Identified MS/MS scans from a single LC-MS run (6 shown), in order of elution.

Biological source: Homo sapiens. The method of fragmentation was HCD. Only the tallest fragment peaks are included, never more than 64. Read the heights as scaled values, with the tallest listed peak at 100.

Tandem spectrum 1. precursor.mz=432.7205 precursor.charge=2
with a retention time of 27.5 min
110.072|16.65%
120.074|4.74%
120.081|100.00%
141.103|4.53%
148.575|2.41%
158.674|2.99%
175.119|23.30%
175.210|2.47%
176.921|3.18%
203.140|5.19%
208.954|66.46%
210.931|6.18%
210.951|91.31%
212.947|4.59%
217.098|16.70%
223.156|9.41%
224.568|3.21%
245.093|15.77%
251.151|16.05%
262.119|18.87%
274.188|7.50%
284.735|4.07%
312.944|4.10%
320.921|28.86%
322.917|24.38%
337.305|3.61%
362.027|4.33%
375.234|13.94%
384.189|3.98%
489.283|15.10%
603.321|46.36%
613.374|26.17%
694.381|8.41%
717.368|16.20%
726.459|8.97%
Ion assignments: [(175.119, "y1+"), (274.188, "y2+"), (375.234, "y3+"), (489.283, "y4+"), (603.321, "y5+"), (717.368, "y6+"), (262.119, "b2+"), (245.093, "b2-NH3+"), (120.081, "F immonium")]
Candidate peptides: {"FNNNTVR": "99%"}
Formula: C36H57N13O12
Order not fixed by the main ion series: none

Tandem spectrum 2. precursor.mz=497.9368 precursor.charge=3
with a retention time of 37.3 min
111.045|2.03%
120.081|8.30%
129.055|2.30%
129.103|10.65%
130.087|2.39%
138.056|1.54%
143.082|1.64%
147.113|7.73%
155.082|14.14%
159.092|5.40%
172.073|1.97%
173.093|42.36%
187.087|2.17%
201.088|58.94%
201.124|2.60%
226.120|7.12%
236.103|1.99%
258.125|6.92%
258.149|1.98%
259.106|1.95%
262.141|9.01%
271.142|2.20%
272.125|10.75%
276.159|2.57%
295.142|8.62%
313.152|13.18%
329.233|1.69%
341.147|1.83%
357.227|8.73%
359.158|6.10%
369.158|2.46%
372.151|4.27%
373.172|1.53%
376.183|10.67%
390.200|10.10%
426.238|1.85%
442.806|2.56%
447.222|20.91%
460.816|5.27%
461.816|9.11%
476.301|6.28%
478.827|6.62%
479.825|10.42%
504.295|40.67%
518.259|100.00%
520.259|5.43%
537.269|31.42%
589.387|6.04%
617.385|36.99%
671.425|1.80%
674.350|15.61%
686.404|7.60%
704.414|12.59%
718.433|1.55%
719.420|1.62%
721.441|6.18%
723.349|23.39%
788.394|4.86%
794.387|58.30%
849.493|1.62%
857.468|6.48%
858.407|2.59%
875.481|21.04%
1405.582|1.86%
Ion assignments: [(147.113, "y1+"), (262.141, "y2+"), (376.183, "y3+"), (447.222, "y4+"), (518.259, "y5+"), (674.350, "y7+"), (788.394, "y8+"), (357.227, "b3+"), (504.295, "b4+"), (617.385, "b5+"), (704.414, "b6+"), (875.481, "b8+"), (129.103, "y1-H2O+"), (130.087, "y1-NH3+"), (359.158, "y3-NH3+"), (858.407, "y9-NH3+"), (686.404, "b6-H2O+"), (857.468, "b8-H2O+"), (329.233, "a3+"), (476.301, "a4+"), (589.387, "a5+"), (143.082, "int AA"), (172.073, "int NG"), (201.124, "int SL"), (259.106, "int SNG"), (271.142, "int NGV"), (372.151, "int AAND"), (120.081, "F immonium")]
Candidate peptides: {"RSLFLSNGVAANDK": "99%"}
Formula: C64H106N20O21
Order not fixed by the main ion series: R1-L3

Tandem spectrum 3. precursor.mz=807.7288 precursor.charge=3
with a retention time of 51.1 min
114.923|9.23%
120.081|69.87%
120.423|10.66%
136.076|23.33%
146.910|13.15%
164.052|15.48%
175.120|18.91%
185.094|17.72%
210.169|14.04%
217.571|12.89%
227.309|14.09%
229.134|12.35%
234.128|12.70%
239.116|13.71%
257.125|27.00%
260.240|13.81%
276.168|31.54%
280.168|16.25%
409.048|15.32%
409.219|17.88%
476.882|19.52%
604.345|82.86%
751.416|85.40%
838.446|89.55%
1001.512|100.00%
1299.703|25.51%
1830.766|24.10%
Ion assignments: [(175.120, "y1+"), (276.168, "y2+"), (604.345, "y5+"), (751.416, "y6+"), (838.446, "y7+"), (1001.512, "y8+"), (185.094, "int PS"), (257.125, "int QQ"), (120.081, "F immonium"), (136.076, "Y immonium")]
Candidate peptides: {"SSFSSSQGVQQPSIYSFSQITR": "90%"}
Formula: C105H161N29O37
Order not fixed by the main ion series: S1-I14, S18-I20

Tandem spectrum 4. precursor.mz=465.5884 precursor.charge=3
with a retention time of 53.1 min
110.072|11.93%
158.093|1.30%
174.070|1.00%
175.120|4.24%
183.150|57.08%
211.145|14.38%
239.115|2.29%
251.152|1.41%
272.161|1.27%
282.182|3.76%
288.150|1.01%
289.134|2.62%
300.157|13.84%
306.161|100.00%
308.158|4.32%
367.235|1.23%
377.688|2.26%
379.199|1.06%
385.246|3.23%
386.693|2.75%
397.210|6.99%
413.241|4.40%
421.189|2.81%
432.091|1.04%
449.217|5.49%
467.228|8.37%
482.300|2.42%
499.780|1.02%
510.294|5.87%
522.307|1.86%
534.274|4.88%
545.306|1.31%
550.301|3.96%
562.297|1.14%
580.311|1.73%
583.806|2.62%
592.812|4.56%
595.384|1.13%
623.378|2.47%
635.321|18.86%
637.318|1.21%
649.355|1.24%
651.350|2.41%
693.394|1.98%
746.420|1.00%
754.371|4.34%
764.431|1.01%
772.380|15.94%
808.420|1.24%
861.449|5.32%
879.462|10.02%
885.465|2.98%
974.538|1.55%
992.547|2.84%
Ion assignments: [(175.120, "y1+"), (306.161, "y2+"), (421.189, "y3+"), (534.274, "y4+"), (635.321, "y5+"), (772.380, "y6+"), (386.693, "y6++"), (885.465, "y7+"), (499.780, "y8++"), (592.812, "y10++"), (649.355, "y11++"), (211.145, "b2+"), (282.182, "b3+"), (397.210, "b4+"), (510.294, "b5+"), (623.378, "b6+"), (545.306, "b10++"), (158.093, "y1-NH3+"), (288.150, "y2-H2O+"), (289.134, "y2-NH3+"), (754.371, "y6-H2O+"), (377.688, "y6-H2O++"), (583.806, "y10-H2O++"), (379.199, "b4-H2O+"), (183.150, "a2+"), (482.300, "a5+"), (595.384, "a6+"), (239.115, "int HT"), (251.152, "int IH"), (300.157, "int IAD"), (413.241, "int IADL"), (467.228, "int HTID"), (110.072, "H immonium")]
Candidate peptides: {"PIADLIHTIDMR": "99%"}
Formula: C61H103N17O18S
Order not fixed by the main ion series: none

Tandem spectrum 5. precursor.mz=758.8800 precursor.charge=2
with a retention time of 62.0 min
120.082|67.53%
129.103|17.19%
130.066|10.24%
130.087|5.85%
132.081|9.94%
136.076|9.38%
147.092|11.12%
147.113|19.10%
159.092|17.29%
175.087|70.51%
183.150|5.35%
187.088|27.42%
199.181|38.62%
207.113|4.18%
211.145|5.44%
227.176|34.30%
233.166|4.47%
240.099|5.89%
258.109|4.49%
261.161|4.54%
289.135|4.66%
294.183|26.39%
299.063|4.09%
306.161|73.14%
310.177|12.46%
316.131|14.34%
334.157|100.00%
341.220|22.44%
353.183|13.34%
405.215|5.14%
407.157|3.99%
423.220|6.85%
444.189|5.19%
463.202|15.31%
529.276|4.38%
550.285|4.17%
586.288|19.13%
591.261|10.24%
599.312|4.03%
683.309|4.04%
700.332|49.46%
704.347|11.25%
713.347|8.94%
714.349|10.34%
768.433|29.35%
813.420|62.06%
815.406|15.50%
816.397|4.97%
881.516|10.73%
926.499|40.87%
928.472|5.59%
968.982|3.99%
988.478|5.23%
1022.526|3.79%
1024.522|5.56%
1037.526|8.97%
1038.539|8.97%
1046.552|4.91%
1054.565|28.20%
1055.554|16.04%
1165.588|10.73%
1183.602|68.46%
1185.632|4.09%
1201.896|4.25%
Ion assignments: [(147.113, "y1+"), (294.183, "y2+"), (423.220, "y3+"), (586.288, "y4+"), (700.332, "y5+"), (813.420, "y6+"), (926.499, "y7+"), (1054.565, "y8+"), (1183.602, "y9+"), (334.157, "b2+"), (463.202, "b3+"), (591.261, "b4+"), (704.347, "b5+"), (129.103, "y1-H2O+"), (130.087, "y1-NH3+"), (405.215, "y3-H2O+"), (683.309, "y5-NH3+"), (1037.526, "y8-NH3+"), (1165.588, "y9-H2O+"), (306.161, "a2+"), (199.181, "int LI-CO"), (227.176, "int LI"), (240.099, "int EQ-H2O"), (258.109, "int EQ"), (316.131, "int WE"), (341.220, "int LIN"), (407.157, "int NYE"), (444.189, "int WEQ"), (120.082, "F immonium"), (136.076, "Y immonium"), (159.092, "W immonium")]
Candidate peptides: {"FWEQLINYEFK": "99%"}
Formula: C75H101N15O19
Order not fixed by the main ion series: F1-W2

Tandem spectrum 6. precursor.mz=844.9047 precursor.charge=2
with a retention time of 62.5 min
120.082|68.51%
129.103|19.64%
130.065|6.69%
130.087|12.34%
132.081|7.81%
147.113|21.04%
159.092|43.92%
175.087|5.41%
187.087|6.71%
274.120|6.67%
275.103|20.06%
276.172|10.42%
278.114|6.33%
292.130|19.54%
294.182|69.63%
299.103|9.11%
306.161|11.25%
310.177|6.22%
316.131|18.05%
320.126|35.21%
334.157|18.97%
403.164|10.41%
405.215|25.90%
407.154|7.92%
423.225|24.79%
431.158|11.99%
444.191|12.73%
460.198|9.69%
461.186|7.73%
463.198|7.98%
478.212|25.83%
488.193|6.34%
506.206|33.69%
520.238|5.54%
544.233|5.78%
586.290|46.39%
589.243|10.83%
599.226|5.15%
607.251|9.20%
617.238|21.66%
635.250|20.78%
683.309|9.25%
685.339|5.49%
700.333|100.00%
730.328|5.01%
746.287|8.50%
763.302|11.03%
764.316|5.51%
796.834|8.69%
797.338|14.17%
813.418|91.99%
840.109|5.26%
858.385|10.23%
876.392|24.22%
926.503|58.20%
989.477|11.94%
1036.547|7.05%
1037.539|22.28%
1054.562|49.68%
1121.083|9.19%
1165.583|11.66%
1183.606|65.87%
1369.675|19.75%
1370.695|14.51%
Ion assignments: [(147.113, "y1+"), (294.182, "y2+"), (423.225, "y3+"), (586.290, "y4+"), (700.333, "y5+"), (813.418, "y6+"), (926.503, "y7+"), (1054.562, "y8+"), (1183.606, "y9+"), (1369.675, "y10+"), (685.339, "y10++"), (320.126, "b3+"), (506.206, "b4+"), (635.250, "b5+"), (763.302, "b6+"), (876.392, "b7+"), (989.477, "b8+"), (129.103, "y1-H2O+"), (130.087, "y1-NH3+"), (276.172, "y2-H2O+"), (405.215, "y3-H2O+"), (683.309, "y5-NH3+"), (1036.547, "y8-H2O+"), (1037.539, "y8-NH3+"), (1165.583, "y9-H2O+"), (488.193, "b4-H2O+"), (617.238, "b5-H2O+"), (746.287, "b6-NH3+"), (858.385, "b7-H2O+"), (292.130, "a3+"), (478.212, "a4+"), (607.251, "a5+"), (278.114, "int NY"), (306.161, "int FW-CO"), (316.131, "int WE"), (334.157, "int FW"), (444.191, "int WEQ"), (463.198, "int FWE"), (120.082, "F immonium"), (159.092, "W immonium")]
Candidate peptides: {"N[Deamidated]GFWEQLINYEFK": "99%"}
Formula: C81H109N17O23
Order not fixed by the main ion series: N1-F3